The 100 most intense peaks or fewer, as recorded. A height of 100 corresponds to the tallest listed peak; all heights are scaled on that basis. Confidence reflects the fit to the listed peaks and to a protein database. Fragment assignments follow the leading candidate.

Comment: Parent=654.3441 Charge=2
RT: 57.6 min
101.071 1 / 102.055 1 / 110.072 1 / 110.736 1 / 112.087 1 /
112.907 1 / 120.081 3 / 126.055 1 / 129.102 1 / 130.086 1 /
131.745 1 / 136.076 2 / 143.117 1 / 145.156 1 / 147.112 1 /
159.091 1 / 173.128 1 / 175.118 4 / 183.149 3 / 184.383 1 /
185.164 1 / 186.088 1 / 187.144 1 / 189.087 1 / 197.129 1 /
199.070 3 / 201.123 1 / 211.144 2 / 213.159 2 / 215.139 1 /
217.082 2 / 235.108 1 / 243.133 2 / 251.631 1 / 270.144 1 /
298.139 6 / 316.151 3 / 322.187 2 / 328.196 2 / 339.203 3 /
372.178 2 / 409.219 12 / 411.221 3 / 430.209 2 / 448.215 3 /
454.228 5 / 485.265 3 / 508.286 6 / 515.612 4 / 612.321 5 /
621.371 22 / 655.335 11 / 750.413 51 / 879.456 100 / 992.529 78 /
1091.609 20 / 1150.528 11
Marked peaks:
  175.118 y1 +R
  322.187 y2 +F
  409.219 y3 +S
  508.286 y4 +V
  621.371 y5 +L
  750.413 y6 +E
  879.456 y7 +E
  1091.609 y9 +VL
  217.082 b2 +ES
  316.151 b3 +V
  199.070 b2-H2O
  298.139 b3-H2O
  411.221 b4-H2O
  102.055 a1
  189.087 a2
  185.164 int. VL-CO
  213.159 int. VL
  215.139 int. LE-CO
  235.108 int. SF
  243.133 int. LE
  372.178 int. LEE
  112.087 imm(R-NH3)
  120.081 imm(F)
Peptide: ESVLEELVSFR, 99%
Mods: none; Elemental formula: C58H94N14O20; Mass error: -2.5 ppm; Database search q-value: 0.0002; Residues whose order the peaks leave open: E1-S2

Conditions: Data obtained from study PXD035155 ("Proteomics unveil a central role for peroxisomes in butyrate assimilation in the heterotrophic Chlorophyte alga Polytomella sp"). organism=Polytomella sp. SAG 198.80. Sample details: strain: SAG 198.80; material: cells; medium: HAP medium with acetate (1 gC/L); time: exponential growth phase. Cleavage enzyme: trypsin. Run on Q Exactive HF.